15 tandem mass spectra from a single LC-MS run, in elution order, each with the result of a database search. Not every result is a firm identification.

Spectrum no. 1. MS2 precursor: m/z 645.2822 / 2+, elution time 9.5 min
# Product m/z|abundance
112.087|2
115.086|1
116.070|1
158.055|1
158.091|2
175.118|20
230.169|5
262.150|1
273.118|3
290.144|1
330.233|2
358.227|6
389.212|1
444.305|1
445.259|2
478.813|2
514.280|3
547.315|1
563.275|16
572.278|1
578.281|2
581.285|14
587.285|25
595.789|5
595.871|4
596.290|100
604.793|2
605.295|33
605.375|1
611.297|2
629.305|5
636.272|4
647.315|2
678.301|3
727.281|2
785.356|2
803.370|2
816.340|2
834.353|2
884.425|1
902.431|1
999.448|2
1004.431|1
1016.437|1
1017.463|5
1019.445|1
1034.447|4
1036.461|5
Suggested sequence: (+229.16)-QSS(+79.97)DSSVDR (confidence 0.95)
PTMs: a TMT 6/10/11-plex tag on the N-terminus and phosphorylation on S3; Mass error: -0.1 ppm; Bonds covered: 7 of 8; Precursor neutral mass: 1288.550 Da
Annotated peaks: 112.087 -> Imm-R-NH3 | 158.091 -> y1-NH3 | 175.118 -> y1 | 230.169 -> intact tag | 273.118 -> y2-NH3 | 290.144 -> y2 | 330.233 -> a1 | 358.227 -> b1 | 389.212 -> y3 | 445.259 -> b2 | 514.280 -> b3-H3PO4 | 563.275 -> y5 | 596.290 -> precursor-H3PO4++ | 629.305 -> b4-H3PO4 | 636.272 -> precursor-H2O++ | 678.301 -> y6 | 727.281 -> b4 | 803.370 -> b6-H3PO4 | 834.353 -> y8-H3PO4 | 902.431 -> b7-H3PO4 | 1017.463 -> b8-H3PO4

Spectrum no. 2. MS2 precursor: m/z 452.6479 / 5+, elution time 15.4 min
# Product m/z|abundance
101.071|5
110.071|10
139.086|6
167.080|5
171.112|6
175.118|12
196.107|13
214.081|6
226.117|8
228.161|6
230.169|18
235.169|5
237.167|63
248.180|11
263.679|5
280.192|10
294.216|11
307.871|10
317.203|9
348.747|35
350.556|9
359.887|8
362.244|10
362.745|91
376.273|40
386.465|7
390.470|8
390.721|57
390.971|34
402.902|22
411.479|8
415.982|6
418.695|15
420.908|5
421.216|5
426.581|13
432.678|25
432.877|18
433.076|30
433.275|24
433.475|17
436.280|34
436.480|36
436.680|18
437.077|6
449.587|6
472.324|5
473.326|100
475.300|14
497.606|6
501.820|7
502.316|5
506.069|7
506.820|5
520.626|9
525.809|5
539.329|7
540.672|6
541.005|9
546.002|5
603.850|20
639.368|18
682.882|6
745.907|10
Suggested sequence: (+229.16)-K(+229.16)HPQQEASGS(+79.97)PTPK(+229.16) (confidence 0.70); or (+229.16)-K(+229.16)HPQQEASGSPT(+79.97)PK(+229.16) (confidence 0.20)
Precursor neutral mass: 2258.203 Da
Annotated peaks (best match): 101.071 -> Imm-Q | 110.071 -> Imm-H | 226.117 -> int(PQ) | 230.169 -> intact tag | 237.167 -> y2++ | 294.216 -> b1++ | 317.203 -> b4+++ | 359.887 -> b5+++ | 362.745 -> b2++ | 376.273 -> y1 | 402.902 -> b6+++ | 426.581 -> b7+++ | 473.326 -> y2 | 475.300 -> b4++ | 539.329 -> b5++ | 603.850 -> b6++ | 639.368 -> b7++ | 682.882 -> b8++ | 745.907 -> b10-H3PO4++

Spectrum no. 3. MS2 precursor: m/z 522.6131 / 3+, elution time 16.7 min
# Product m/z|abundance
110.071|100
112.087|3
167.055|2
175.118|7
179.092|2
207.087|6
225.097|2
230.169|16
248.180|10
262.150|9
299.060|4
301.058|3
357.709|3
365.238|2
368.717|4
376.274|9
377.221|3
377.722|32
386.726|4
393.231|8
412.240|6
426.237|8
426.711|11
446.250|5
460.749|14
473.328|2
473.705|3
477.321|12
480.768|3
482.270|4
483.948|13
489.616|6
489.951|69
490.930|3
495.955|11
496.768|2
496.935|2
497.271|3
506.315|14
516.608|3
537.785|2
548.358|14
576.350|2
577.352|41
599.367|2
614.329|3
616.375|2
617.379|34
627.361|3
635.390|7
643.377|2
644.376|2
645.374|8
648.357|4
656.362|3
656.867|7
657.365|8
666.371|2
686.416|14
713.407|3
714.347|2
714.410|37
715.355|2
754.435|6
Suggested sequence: (+229.16)-YLAHHS(+79.97)ATK(+229.16) (confidence 0.99)
PTMs: a TMT 6/10/11-plex tag on the N-terminus, phosphorylation on S6 and a TMT 6/10/11-plex tag on K9; Mass error: +0.4 ppm; Bonds covered: 8 of 8; Precursor neutral mass: 1564.817 Da
Annotated peaks: 110.071 -> Imm-H | 230.169 -> intact tag | 357.709 -> b4++ | 365.238 -> a1 | 376.274 -> y1 | 377.722 -> y5-H3PO4++ | 393.231 -> b1 | 426.237 -> b5++ | 426.711 -> y5++ | 446.250 -> y6-H3PO4++ | 460.749 -> b6-H3PO4++ | 477.321 -> y2 | 489.951 -> precursor-H3PO4+++ | 506.315 -> b2 | 516.608 -> precursor-H2O+++ | 548.358 -> y3 | 577.352 -> b3 | 617.379 -> y4-H3PO4 | 686.416 -> a4 | 714.410 -> b4 | 715.355 -> y4 | 754.435 -> y5-H3PO4

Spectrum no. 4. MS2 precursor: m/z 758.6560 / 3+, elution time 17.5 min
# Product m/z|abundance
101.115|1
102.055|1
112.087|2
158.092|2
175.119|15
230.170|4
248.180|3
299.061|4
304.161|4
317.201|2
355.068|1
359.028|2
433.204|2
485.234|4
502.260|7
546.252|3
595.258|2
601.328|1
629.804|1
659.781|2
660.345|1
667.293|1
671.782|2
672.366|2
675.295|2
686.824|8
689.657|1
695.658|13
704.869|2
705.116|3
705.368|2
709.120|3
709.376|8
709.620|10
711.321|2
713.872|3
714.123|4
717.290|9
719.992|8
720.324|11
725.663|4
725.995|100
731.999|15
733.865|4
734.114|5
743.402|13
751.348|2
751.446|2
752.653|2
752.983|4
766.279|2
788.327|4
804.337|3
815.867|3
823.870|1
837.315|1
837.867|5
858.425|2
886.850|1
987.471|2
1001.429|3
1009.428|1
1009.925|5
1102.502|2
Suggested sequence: (+229.16)-SC(+57.02)S(+79.97)EENRDEDAAVPTER (confidence 0.90); or (+229.16)-S(+79.97)C(+57.02)SEENRDEDAAVPTER (confidence 0.10)
PTMs: a TMT 6/10/11-plex tag on the N-terminus, carbamidomethylation on C2 and phosphorylation on S3; Mass error: -0.4 ppm; Bonds covered: 14 of 16; Precursor neutral mass: 2272.946 Da
Annotated peaks (best match): 102.055 -> Imm-E | 112.087 -> Imm-R-NH3 | 158.092 -> y1-NH3 | 175.119 -> y1 | 230.170 -> intact tag | 304.161 -> y2 | 317.201 -> b1 | 485.234 -> y4-NH3 | 502.260 -> y4 | 546.252 -> b3-H3PO4 | 595.258 -> b8-H3PO4++ | 601.328 -> y5 | 629.804 -> y11++ | 659.781 -> b9-H3PO4++ | 672.366 -> y6 | 675.295 -> b4-H3PO4 | 686.824 -> y12++ | 717.290 -> b10-H3PO4++ | 725.995 -> precursor-H3PO4+++ | 743.402 -> y7 | 751.348 -> y13++ | 752.653 -> precursor-H2O+++ | 752.983 -> precursor-NH3+++ | 766.279 -> b10++ | 788.327 -> b12-H3PO4++ | 804.337 -> b5-H3PO4 | 815.867 -> y14++ | 837.315 -> b12++ | 837.867 -> b13-H3PO4++ | 858.425 -> y8 | 886.850 -> b13++ | 987.471 -> y9 | 1001.429 -> b16-H3PO4++ | 1102.502 -> y10

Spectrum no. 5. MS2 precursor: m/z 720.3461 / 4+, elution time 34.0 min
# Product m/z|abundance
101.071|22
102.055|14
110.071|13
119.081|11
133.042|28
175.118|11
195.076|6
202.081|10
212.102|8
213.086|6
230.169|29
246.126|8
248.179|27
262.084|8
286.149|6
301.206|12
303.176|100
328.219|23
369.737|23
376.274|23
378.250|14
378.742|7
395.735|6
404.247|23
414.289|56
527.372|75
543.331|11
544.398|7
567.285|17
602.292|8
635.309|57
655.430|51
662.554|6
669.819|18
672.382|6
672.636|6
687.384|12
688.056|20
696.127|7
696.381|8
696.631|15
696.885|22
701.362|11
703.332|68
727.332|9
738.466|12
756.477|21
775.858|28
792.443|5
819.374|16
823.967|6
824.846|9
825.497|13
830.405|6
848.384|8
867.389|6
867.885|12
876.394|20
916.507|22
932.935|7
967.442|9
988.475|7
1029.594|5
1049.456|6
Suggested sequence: (+229.16)-ALIQTC(+57.02)LNSPDS(+79.97)PPRTDPSTDQR (confidence 0.99)
PTMs: a TMT 6/10/11-plex tag on the N-terminus, carbamidomethylation on C6 and phosphorylation on S12; Mass error: +0.8 ppm; Bonds covered: 12 of 22; Precursor neutral mass: 2877.355 Da
Annotated peaks: 101.071 -> Imm-Q | 133.042 -> Imm-C(cam) | 175.118 -> y1 | 202.081 -> int(NS) | 213.086 -> int(PD) | 230.169 -> intact tag | 262.084 -> int(TC(+57.02)) | 286.149 -> y2-NH3 | 301.206 -> b1 | 303.176 -> y2 | 414.289 -> b2 | 527.372 -> b3 | 567.285 -> int(PPRTD) | 635.309 -> y11++ | 655.430 -> b4 | 669.819 -> y12-H3PO4++ | 703.332 -> y6 | 727.332 -> y13-H3PO4++ | 738.466 -> b5-H2O | 756.477 -> b5 | 775.858 -> y14-H3PO4++ | 819.374 -> y15-H3PO4++ | 824.846 -> y14++ | 876.394 -> y16-H3PO4++ | 916.507 -> b6 | 932.935 -> y17-H3PO4++ | 1029.594 -> b7

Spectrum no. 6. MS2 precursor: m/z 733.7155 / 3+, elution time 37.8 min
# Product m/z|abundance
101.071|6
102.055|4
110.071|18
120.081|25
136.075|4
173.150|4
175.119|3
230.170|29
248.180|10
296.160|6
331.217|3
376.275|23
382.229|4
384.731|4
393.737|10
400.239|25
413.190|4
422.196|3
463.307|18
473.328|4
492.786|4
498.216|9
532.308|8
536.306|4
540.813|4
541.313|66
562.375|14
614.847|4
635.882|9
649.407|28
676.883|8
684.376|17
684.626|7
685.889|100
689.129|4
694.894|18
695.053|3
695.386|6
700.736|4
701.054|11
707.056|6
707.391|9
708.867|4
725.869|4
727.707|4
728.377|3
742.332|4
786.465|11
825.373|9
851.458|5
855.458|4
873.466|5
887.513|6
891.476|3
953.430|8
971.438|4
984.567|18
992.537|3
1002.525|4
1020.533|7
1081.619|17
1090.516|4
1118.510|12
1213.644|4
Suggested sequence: (+229.16)-TS(+79.97)PFTQFPPTHSVSK(+229.16) (confidence 0.99)
PTMs: a TMT 6/10/11-plex tag on the N-terminus, phosphorylation on S2 and a TMT 6/10/11-plex tag on K15; Mass error: +3.1 ppm; Bonds covered: 12 of 14; Precursor neutral mass: 2198.125 Da
Annotated peaks: 101.071 -> Imm-Q | 110.071 -> Imm-H | 120.081 -> Imm-F | 230.170 -> intact tag | 296.160 -> int(PPT) | 331.217 -> b1 | 376.275 -> y1 | 384.731 -> y5-H2O++ | 393.737 -> y5++ | 400.239 -> b2-H3PO4 | 463.307 -> y2 | 492.786 -> y7++ | 498.216 -> b2 | 532.308 -> y8-H2O++ | 541.313 -> y8++ | 562.375 -> y3 | 614.847 -> y9++ | 649.407 -> y4 | 701.054 -> precursor-H3PO4+++ | 727.707 -> precursor-H2O+++ | 742.332 -> b4 | 786.465 -> y5 | 825.373 -> b5-H2O | 851.458 -> y13++ | 873.466 -> b6-H3PO4 | 887.513 -> y6 | 953.430 -> b6-H2O | 971.438 -> b6 | 984.567 -> y7 | 1020.533 -> b7-H3PO4 | 1081.619 -> y8 | 1090.516 -> a7 | 1118.510 -> b7

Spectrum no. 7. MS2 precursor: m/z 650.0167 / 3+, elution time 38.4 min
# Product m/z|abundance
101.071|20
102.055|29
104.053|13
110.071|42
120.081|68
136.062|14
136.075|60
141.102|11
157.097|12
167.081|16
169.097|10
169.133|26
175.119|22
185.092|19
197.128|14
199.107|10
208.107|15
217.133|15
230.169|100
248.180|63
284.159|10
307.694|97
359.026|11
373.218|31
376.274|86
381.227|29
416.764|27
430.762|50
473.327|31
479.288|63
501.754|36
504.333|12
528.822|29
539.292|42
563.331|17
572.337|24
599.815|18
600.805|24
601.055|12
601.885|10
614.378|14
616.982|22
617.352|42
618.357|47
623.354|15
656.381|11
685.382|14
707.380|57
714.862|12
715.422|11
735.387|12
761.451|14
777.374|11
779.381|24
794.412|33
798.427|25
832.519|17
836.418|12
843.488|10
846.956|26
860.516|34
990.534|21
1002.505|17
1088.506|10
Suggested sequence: (+229.16)-RIDFVPVSPAPS(+79.97)PTR (confidence 0.98)
PTMs: a TMT 6/10/11-plex tag on the N-terminus and phosphorylation on S12; Mass error: +5.2 ppm; Bonds covered: 9 of 14; Precursor neutral mass: 1947.028 Da
Annotated peaks: 120.081 -> Imm-F | 141.102 -> int(PA-CO) | 157.097 -> int(SP-CO) | 167.081 -> int(SP-H2O) | 169.097 -> int(PA) | 169.133 -> int(VP-CO) | 175.119 -> y1 | 185.092 -> int(SP) | 197.128 -> int(VP) | 199.107 -> int(PT) | 230.169 -> intact tag | 284.159 -> int(PVS) | 307.694 -> b3++ | 373.218 -> y3 | 381.227 -> b4++ | 430.762 -> b5++ | 479.288 -> b6++ | 528.822 -> b7++ | 539.292 -> y5-H3PO4 | 563.331 -> b8-H2O++ | 572.337 -> b8++ | 614.378 -> b3 | 617.352 -> precursor-H3PO4+++ | 656.381 -> b10++ | 707.380 -> y7-H3PO4 | 761.451 -> b4 | 794.412 -> y8-H3PO4 | 832.519 -> a5 | 843.488 -> b5-NH3 | 860.516 -> b5 | 990.534 -> y10-H3PO4 | 1088.506 -> y10

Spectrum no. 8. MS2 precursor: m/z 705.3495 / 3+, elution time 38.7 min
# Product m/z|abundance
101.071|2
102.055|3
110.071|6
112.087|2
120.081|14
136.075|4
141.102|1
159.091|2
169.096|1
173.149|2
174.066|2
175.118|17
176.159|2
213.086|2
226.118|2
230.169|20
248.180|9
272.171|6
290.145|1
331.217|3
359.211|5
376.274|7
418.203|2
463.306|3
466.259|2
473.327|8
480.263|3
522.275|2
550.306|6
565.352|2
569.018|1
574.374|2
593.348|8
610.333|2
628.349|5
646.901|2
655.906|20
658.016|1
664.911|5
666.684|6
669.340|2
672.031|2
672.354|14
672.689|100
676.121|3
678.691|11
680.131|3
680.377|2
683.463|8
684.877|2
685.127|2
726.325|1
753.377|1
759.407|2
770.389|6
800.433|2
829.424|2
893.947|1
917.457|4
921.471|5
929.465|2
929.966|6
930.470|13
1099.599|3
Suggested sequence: (+229.16)-EYFTFPAS(+79.97)K(+229.16)SQDR (confidence 0.55); or (+229.16)-EYFTFPASK(+229.16)S(+79.97)QDR (confidence 0.40)
Precursor neutral mass: 2113.027 Da
Annotated peaks (best match): 101.071 -> Imm-Q | 102.055 -> Imm-E | 112.087 -> Imm-R-NH3 | 120.081 -> Imm-F | 136.075 -> Imm-Y | 141.102 -> int(PA-CO) | 169.096 -> int(PA) | 175.118 -> y1 | 230.169 -> intact tag | 290.145 -> y2 | 331.217 -> a1 | 359.211 -> b1 | 418.203 -> y3 | 466.259 -> y6-H3PO4++ | 522.275 -> b2 | 550.306 -> y8-H3PO4++ | 669.340 -> b3 | 672.689 -> precursor-H3PO4+++ | 770.389 -> b4 | 829.424 -> y12-H3PO4++ | 917.457 -> b5 | 921.471 -> b12-H3PO4++ | 1099.599 -> y8-H3PO4

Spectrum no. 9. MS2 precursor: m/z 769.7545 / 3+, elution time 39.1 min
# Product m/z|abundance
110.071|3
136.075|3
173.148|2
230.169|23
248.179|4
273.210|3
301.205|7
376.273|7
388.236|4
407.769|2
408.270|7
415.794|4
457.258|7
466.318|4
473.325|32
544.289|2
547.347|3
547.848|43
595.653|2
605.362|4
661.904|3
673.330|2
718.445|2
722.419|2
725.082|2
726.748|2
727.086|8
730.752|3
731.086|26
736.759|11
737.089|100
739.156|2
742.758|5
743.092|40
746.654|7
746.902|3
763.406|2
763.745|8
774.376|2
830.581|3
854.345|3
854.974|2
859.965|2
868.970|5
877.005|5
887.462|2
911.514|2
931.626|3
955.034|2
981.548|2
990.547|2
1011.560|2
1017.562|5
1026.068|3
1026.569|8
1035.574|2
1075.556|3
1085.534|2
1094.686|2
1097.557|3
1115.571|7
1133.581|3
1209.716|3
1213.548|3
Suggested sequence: (+229.16)-ASS(+79.97)SETLLDYTK(+229.16)PK(+229.16) (confidence 0.90); or (+229.16)-ASSS(+79.97)ETLLDYTK(+229.16)PK(+229.16) (confidence 0.05)
PTMs: a TMT 6/10/11-plex tag on the N-terminus, phosphorylation on S3, a TMT 6/10/11-plex tag on K12 and a TMT 6/10/11-plex tag on K14; Mass error: +1.6 ppm; Bonds covered: 11 of 13; Precursor neutral mass: 2306.242 Da
Annotated peaks (best match): 136.075 -> Imm-Y | 230.169 -> intact tag | 273.210 -> a1 | 301.205 -> b1 | 376.273 -> y1 | 388.236 -> b2 | 415.794 -> y3++ | 457.258 -> b3-H3PO4 | 466.318 -> y4++ | 473.325 -> y2 | 544.289 -> b4-H3PO4 | 547.848 -> y5++ | 605.362 -> y6++ | 661.904 -> y7++ | 673.330 -> b5-H3PO4 | 718.445 -> y8++ | 737.089 -> precursor-H3PO4+++ | 763.745 -> precursor-H2O+++ | 774.376 -> b6-H3PO4 | 830.581 -> y3 | 854.345 -> b6-H2O | 868.970 -> b12-H3PO4++ | 877.005 -> y11++ | 887.462 -> b7-H3PO4 | 911.514 -> y12-H3PO4++ | 931.626 -> y4 | 955.034 -> y13-H3PO4++ | 1094.686 -> y5 | 1115.571 -> b9-H3PO4 | 1209.716 -> y6 | 1213.548 -> b9

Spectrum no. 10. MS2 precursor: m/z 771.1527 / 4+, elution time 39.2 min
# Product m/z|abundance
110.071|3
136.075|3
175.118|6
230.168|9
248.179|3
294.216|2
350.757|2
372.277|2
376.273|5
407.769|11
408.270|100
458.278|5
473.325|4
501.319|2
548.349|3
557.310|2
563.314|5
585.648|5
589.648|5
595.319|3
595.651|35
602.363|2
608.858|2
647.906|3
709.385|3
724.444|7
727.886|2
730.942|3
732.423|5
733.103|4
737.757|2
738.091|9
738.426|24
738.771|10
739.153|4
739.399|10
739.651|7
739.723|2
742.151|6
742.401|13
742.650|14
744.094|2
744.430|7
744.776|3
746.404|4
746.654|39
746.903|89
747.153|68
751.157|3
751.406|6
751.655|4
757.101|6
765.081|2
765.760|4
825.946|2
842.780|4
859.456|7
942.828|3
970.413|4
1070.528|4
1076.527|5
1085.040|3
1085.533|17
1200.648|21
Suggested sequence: (+229.16)-K(+229.16)LDPTQSSS(+79.97)RENLLDEQGSIGLR (confidence 0.30); or (+229.16)-K(+229.16)LDPTQS(+79.97)SSRENLLDEQGSIGLR (confidence 0.25); or (+229.16)-K(+229.16)LDPTQSS(+79.97)SRENLLDEQGSIGLR (confidence 0.20); or (+229.16)-K(+229.16)LDPT(+79.97)QSSSRENLLDEQGSIGLR (confidence 0.15)
Precursor neutral mass: 3080.582 Da
Annotated peaks (best match): 175.118 -> y1 | 230.168 -> intact tag | 294.216 -> b1++ | 350.757 -> b2++ | 408.270 -> b3++ | 602.363 -> y6 | 746.654 -> precursor-H3PO4++++ | 746.903 -> precursor-H3PO4++++ iso1 | 747.153 -> precursor-H3PO4++++ iso2 | 859.456 -> y8 | 1085.040 -> y20-H3PO4++ | 1200.648 -> y11

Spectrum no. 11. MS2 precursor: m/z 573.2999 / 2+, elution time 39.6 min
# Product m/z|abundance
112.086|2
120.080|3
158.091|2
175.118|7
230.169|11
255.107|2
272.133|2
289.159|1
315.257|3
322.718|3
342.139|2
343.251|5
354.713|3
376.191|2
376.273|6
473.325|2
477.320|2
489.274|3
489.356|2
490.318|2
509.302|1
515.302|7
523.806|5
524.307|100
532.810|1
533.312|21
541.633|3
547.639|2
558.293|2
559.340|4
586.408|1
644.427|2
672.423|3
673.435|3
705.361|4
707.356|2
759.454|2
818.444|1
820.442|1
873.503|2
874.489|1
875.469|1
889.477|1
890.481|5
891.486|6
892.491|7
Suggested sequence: (+229.16)-LFS(+79.97)ISNR (confidence 0.99)
PTMs: a TMT 6/10/11-plex tag on the N-terminus and phosphorylation on S3; Mass error: +0.7 ppm; Bonds covered: 6 of 6; Precursor neutral mass: 1144.585 Da
Annotated peaks: 112.086 -> Imm-R-NH3 | 120.080 -> Imm-F | 158.091 -> y1-NH3 | 175.118 -> y1 | 230.169 -> intact tag | 272.133 -> y2-NH3 | 289.159 -> y2 | 315.257 -> a1 | 343.251 -> b1 | 376.191 -> y3 | 489.274 -> y4 | 490.318 -> b2 | 524.307 -> precursor-H3PO4++ | 558.293 -> y5-H3PO4 | 559.340 -> b3-H3PO4 | 672.423 -> b4-H3PO4 | 705.361 -> y6-H3PO4 | 759.454 -> b5-H3PO4 | 873.503 -> b6-H3PO4

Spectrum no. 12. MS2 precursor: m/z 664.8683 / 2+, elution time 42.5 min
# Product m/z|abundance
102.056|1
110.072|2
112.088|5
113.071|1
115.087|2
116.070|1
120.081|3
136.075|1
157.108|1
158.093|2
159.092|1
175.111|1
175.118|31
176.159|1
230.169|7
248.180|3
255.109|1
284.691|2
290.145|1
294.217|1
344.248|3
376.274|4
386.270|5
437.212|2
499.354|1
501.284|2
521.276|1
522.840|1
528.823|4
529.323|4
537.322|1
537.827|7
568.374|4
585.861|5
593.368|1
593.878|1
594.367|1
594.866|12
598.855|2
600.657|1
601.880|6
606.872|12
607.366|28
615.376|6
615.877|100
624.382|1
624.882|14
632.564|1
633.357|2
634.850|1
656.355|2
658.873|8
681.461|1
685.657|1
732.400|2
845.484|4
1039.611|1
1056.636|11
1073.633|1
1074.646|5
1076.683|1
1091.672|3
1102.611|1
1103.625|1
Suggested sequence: (+229.16)-RIS(+79.97)LLFDR (confidence 0.99)
PTMs: a TMT 6/10/11-plex tag on the N-terminus and phosphorylation on S3; Mass error: +0.3 ppm; Bonds covered: 5 of 7; Precursor neutral mass: 1327.722 Da
Annotated peaks: 112.088 -> Imm-R-NH3 | 120.081 -> Imm-F | 157.108 -> y1-H2O | 158.093 -> y1-NH3 | 175.118 -> y1 | 230.169 -> intact tag | 290.145 -> y2 | 386.270 -> b1 | 437.212 -> y3 | 499.354 -> b2 | 528.823 -> b7-H3PO4++ | 529.323 -> b7-H3PO4++ iso1 | 568.374 -> b3-H3PO4 | 615.877 -> precursor-H3PO4++ | 656.355 -> precursor-NH3++ | 681.461 -> b4-H3PO4 | 732.400 -> y6-H3PO4 | 845.484 -> y7-H3PO4 | 1056.636 -> b7-H3PO4

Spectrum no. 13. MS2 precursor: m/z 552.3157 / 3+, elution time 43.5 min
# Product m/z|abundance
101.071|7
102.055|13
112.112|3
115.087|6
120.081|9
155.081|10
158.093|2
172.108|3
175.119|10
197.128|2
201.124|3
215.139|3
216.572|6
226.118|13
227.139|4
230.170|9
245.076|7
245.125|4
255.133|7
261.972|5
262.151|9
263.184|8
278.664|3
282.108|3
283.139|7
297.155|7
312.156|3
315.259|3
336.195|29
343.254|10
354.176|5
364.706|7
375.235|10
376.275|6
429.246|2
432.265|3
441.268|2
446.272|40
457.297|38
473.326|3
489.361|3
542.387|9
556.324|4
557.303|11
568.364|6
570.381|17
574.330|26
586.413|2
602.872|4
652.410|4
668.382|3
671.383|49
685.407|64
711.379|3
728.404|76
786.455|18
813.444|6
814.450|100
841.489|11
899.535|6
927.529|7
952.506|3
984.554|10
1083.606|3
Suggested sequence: (+229.16)-LNIDEIGPQALSR (confidence 0.99)
PTMs: a TMT 6/10/11-plex tag on the N-terminus; Mass error: -0.0 ppm; Bonds covered: 12 of 12; Precursor neutral mass: 1653.925 Da
Annotated peaks: 101.071 -> Imm-Q | 102.055 -> Imm-E | 155.081 -> int(GP) | 158.093 -> y1-NH3 | 175.119 -> y1 | 201.124 -> int(LS) | 226.118 -> int(PQ) | 230.170 -> intact tag | 245.076 -> int(DE) | 245.125 -> y2-NH3 | 262.151 -> y2 | 278.664 -> y5-H2O++ | 283.139 -> int(GPQ) | 297.155 -> int(PQA) | 315.259 -> a1 | 336.195 -> y6++ | 343.254 -> b1 | 354.176 -> int(GPQA) | 364.706 -> y7++ | 375.235 -> y3 | 429.246 -> y4-NH3 | 446.272 -> y4 | 457.297 -> b2 | 542.387 -> a3 | 556.324 -> y5-H2O | 557.303 -> y5-NH3 | 570.381 -> b3 | 574.330 -> y5 | 668.382 -> b4-NH3 | 671.383 -> y6 | 685.407 -> b4 | 711.379 -> y7-NH3 | 728.404 -> y7 | 786.455 -> a5 | 814.450 -> b5 | 841.489 -> y8 | 899.535 -> a6 | 927.529 -> b6 | 984.554 -> b7

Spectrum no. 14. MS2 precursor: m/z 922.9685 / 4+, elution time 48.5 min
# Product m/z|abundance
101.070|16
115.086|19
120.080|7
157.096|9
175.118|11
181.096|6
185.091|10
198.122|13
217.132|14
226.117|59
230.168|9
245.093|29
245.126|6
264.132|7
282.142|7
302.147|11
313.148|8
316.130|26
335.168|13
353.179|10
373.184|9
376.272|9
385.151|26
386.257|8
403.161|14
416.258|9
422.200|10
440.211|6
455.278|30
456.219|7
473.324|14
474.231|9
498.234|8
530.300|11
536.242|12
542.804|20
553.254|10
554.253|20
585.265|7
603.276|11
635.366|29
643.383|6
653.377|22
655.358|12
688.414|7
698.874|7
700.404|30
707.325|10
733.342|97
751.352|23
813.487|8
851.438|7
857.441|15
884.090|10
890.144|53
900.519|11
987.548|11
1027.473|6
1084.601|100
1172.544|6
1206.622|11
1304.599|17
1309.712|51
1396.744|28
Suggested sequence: (+229.16)-GVS(+79.97)PTPPSASNPFGATPM(+15.99)ASISPQPSSLGLNQLR (confidence 0.90)
PTMs: a TMT 6/10/11-plex tag on the N-terminus, phosphorylation on S3 and oxidation on M18; Mass error: +7.5 ppm; Bonds covered: 15 of 33; Precursor neutral mass: 3687.845 Da
Annotated peaks: 101.070 -> Imm-Q | 120.080 -> Imm-F | 157.096 -> int(PS-CO) | 175.118 -> y1 | 185.091 -> int(PS) | 198.122 -> int(PQ-CO) | 217.132 -> int(PF-CO) | 226.117 -> int(PQ) | 230.168 -> intact tag | 245.093 -> int(PM(+15.99)) | 245.126 -> int(PF) | 264.132 -> int(PPS-H2O) | 282.142 -> int(PPS) | 302.147 -> int(PFG) | 313.148 -> int(SPQ) | 316.130 -> int(PM(+15.99)A) | 353.179 -> int(PPSA) | 373.184 -> int(PFGA) | 386.257 -> b2 | 403.161 -> int(PM(+15.99)AS) | 416.258 -> y3 | 440.211 -> int(PPSAS) | 455.278 -> b3-H3PO4 | 474.231 -> int(PFGAT) | 530.300 -> y4 | 542.804 -> y10++ | 553.254 -> b3 | 554.253 -> int(PPSASN) | 603.276 -> int(PM(+15.99)ASIS) | 643.383 -> y5 | 653.377 -> b5-H3PO4 | 655.358 -> y12++ | 698.874 -> y13++ | 700.404 -> y6 | 733.342 -> b5-H2O | 751.352 -> b5 | 813.487 -> y7 | 900.519 -> y8 | 987.548 -> y9 | 1084.601 -> y10 | 1172.544 -> b10-H2O | 1206.622 -> b11-H3PO4 | 1304.599 -> b11 | 1309.712 -> y12 | 1396.744 -> y13

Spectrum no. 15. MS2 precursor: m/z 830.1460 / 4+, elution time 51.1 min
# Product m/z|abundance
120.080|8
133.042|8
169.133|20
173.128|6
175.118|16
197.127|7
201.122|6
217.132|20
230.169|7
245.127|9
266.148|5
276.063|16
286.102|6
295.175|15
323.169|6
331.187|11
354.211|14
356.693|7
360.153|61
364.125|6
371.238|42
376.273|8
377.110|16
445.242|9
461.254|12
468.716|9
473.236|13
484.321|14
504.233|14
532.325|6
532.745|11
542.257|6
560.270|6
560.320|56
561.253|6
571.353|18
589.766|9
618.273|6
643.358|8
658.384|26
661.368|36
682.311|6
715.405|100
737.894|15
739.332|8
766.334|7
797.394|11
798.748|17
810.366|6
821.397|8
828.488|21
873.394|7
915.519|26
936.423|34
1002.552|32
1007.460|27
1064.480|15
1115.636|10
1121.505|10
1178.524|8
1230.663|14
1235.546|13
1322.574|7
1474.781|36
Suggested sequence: (+229.16)-GSSVTC(+57.02)DAGGGGSTGS(+79.97)PVPFDLSSIGSSLPVR (confidence 0.45); or (+229.16)-GSSVTC(+57.02)DAGGGGSTGS(+79.97)PVPFDLSSLGSSLPVR (confidence 0.45)
Precursor neutral mass: 3316.555 Da
Annotated peaks (best match): 120.080 -> Imm-F | 133.042 -> Imm-C(cam) | 169.133 -> int(PV-CO) | 173.128 -> int(VT-CO) | 175.118 -> y1 | 197.127 -> int(PV) | 201.122 -> int(VT) | 217.132 -> int(PF-CO) | 230.169 -> intact tag | 245.127 -> int(PF) | 276.063 -> int(C(+57.02)D) | 354.211 -> y3-NH3 | 360.153 -> int(PFD) | 364.125 -> int(S(+79.97)PV) | 371.238 -> y3 | 377.110 -> int(TC(+57.02)D) | 461.254 -> b3 | 473.236 -> int(PFDL) | 484.321 -> y4 | 532.325 -> a4 | 560.270 -> int(PFDLS) | 560.320 -> b4 | 571.353 -> y5 | 643.358 -> b5-H2O | 658.384 -> y6 | 661.368 -> b5 | 715.405 -> y7 | 737.894 -> y14++ | 821.397 -> b6 | 828.488 -> y8 | 915.519 -> y9 | 936.423 -> b7 | 1002.552 -> y10 | 1007.460 -> b8 | 1064.480 -> b9 | 1115.636 -> y11 | 1121.505 -> b10 | 1178.524 -> b11 | 1230.663 -> y12 | 1235.546 -> b12 | 1322.574 -> b13 | 1474.781 -> y14

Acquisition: This one is from Danio rerio. Sample details: material: liver; extract: IMAC phosphopeptide enrichment; tmt mix: wild type and elovl6 knockout livers. Proteins were proteolysed with trypsin. Note that the data were acquired on Q Exactive Plus with HCD fragmentation.